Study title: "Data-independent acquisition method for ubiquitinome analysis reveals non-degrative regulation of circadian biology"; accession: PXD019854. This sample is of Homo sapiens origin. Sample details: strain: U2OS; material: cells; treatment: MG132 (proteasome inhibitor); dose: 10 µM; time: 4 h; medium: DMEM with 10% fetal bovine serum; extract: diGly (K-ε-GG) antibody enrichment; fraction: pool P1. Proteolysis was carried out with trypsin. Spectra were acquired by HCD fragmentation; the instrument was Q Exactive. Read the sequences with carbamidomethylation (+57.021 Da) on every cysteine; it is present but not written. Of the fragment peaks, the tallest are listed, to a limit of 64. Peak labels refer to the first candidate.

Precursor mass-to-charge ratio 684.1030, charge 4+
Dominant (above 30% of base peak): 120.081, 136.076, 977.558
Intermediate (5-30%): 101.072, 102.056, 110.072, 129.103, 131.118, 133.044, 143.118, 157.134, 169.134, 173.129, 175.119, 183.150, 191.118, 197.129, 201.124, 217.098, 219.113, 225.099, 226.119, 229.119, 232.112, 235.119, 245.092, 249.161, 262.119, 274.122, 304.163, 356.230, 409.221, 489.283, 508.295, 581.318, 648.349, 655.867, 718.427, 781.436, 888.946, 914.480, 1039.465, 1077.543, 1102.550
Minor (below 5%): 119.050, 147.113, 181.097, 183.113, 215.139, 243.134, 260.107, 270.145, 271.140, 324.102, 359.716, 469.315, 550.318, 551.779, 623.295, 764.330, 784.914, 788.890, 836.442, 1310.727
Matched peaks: H immonium (110.072); C(cam) immonium (133.044); Y immonium (136.076); y1 (175.119); b2 (356.230); b3 (469.315); y9^2+ (489.283); y5 (581.318); y7 (781.436); b7 (914.480); y9 (977.558); b8 (1077.543)
Potential peptides: {"IK[GG]ILGDCYYCVSGLPVSLPTHAR": "fairly confident, 90%"}
Modified residues: a diglycine remnant of ubiquitin on K2; Calculated monoisotopic mass: 2732.3778 Da; Mass error: +1.9 ppm; Matched intensity: 36%; Cleavages seen: 8 of 22; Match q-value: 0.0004; Source protein: Adenylate cyclase type 7 (ADCY7, P51828); Protein positions: 323-345; Protein's organism: Homo sapiens